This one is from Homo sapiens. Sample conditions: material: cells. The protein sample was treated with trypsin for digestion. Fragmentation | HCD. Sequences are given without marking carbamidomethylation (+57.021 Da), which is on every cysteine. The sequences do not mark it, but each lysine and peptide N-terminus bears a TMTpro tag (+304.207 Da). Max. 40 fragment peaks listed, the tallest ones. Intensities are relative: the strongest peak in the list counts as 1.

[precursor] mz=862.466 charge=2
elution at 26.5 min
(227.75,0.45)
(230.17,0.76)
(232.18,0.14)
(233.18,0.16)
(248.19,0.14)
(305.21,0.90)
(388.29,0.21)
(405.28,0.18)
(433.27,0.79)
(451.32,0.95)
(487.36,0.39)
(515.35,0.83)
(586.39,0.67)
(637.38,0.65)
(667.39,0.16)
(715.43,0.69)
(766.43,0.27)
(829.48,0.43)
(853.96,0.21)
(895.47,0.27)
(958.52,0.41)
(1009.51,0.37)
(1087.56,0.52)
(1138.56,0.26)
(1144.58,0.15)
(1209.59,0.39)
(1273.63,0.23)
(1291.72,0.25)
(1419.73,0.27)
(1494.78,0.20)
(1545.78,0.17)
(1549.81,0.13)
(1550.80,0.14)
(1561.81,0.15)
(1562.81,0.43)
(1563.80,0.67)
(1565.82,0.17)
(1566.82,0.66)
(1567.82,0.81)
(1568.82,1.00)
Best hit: PLAENEEGEK (90%)
Chemical formula: C62[13C]14H124N14[15N]4O26
Matched intensity: 52%
Bonds covered: 8 of 9
Source protein: Protein FAM114A2 (FAM114A2, Q9NRY5)
Protein positions: 347-356
Neutral mass: 1722.917 Da
Fragment matches: 305.21 (whole tag) | 451.32 (y1+) | 487.36 (a2+) | 515.35 (b2+) | 586.39 (b3+) | 637.38 (y3+) | 715.43 (b4+) | 766.43 (y4+) | 829.48 (b5+) | 853.96 (precursor-NH3++) | 895.47 (y5+) | 958.52 (b6+) | 1009.51 (y6+) | 1087.56 (b7+) | 1138.56 (y7+) | 1144.58 (b8+) | 1209.59 (y8+) | 1273.63 (b9+)